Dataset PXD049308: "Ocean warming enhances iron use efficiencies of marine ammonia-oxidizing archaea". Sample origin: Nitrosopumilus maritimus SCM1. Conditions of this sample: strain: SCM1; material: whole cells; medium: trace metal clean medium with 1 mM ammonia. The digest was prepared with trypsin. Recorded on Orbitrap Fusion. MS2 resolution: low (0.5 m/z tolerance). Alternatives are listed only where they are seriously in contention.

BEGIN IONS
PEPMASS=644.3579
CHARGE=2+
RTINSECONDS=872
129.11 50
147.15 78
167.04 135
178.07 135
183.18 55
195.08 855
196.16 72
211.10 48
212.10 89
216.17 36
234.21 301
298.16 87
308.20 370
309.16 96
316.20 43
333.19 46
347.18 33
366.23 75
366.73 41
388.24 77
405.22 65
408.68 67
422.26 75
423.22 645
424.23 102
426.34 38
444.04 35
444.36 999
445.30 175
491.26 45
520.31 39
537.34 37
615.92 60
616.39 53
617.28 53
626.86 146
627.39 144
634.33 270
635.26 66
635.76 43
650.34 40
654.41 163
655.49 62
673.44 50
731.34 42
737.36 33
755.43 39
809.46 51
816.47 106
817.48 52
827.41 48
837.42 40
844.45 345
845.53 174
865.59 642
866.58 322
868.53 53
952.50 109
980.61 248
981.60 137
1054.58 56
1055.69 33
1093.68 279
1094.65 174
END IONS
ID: GHLDPNPIPISK [99%]
Theoretical neutral mass: 1286.6983 Da | Precursor error: +2.3 ppm | Bond coverage: 11 of 11 | Species: Nitrosopumilus maritimus
Peaks accounted for: {"y1-H2O+": 129.11, "y1+": 147.15, "a2+": 167.04, "b2-NH3+": 178.07, "b2+": 195.08, "y2-H2O+": 216.17, "y2+": 234.21, "b3+": 308.20, "y3+": 347.18, "b4-H2O+": 405.22, "b4+": 423.22, "b4+ M+1": 424.23, "y4-H2O+": 426.34, "y4+": 444.36, "y4+ M+1": 445.30, "b5+": 520.31, "y11++": 615.92, "b6-NH3+": 617.28, "b6+": 634.33, "b6+ M+1": 635.26, "y6+": 654.41, "y6+ M+1": 655.49, "b7+": 731.34, "a8+": 816.47, "b8-NH3+": 827.41, "b8+": 844.45, "b8+ M+1": 845.53, "y8+": 865.59, "y8+ M+1": 866.58, "y9+": 980.61, "y9+ M+1": 981.60, "b10+": 1054.58, "b10+ M+1": 1055.69, "y10+": 1093.68, "y10+ M+1": 1094.65}